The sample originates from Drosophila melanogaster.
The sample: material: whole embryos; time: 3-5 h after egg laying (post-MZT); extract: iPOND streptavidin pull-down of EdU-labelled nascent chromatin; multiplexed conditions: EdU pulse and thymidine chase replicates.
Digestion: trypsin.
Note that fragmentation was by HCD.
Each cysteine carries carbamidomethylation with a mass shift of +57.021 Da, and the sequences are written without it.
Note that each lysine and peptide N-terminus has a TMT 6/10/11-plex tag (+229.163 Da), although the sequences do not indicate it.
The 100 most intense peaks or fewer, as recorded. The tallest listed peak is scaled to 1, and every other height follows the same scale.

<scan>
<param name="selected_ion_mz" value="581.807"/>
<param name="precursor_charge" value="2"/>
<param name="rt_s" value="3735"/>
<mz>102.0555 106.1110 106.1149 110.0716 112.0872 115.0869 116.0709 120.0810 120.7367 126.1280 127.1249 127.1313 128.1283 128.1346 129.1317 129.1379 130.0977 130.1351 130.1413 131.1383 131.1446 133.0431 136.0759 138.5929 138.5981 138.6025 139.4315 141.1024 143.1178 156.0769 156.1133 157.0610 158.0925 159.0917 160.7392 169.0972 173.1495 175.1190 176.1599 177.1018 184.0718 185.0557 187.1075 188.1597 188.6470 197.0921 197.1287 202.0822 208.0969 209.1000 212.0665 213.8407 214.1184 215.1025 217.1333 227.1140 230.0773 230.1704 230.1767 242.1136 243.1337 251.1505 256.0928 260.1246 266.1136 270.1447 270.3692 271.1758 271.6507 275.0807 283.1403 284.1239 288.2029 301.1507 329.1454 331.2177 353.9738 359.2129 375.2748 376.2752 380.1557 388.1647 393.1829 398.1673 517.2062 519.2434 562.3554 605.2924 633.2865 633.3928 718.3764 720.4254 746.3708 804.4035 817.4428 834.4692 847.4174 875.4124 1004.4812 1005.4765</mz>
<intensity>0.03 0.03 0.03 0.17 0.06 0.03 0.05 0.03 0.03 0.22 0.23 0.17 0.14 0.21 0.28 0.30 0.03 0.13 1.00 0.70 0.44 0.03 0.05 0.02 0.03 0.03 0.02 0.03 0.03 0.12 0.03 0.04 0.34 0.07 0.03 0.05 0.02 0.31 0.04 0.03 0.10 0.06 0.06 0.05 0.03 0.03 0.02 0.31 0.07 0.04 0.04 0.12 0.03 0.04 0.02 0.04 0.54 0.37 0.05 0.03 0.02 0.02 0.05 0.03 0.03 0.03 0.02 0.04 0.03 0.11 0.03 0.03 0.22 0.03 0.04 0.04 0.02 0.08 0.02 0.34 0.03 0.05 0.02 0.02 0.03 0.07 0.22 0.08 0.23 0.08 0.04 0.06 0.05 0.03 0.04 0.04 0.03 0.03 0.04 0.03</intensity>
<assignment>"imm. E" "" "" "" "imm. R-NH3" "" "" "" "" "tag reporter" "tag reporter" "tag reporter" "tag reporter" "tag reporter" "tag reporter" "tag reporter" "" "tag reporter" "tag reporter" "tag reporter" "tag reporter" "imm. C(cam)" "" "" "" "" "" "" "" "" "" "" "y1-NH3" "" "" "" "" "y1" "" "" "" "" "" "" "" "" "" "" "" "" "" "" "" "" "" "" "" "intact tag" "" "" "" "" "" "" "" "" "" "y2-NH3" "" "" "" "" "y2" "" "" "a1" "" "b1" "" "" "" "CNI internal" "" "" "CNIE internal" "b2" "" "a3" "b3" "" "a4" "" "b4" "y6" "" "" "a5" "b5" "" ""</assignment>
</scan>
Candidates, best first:
#1 ECNIELR | 0.98
PTMs: only the fixed ones
Chemical formula: C45[13C]4H84N13[15N]O16S
Calculated mass: 1161.6015 Da
Protein: LD30122p (Vap33, Q9W4N8)
Measured neutral mass: 1161.599 Da
Order not fixed by the main ion series: none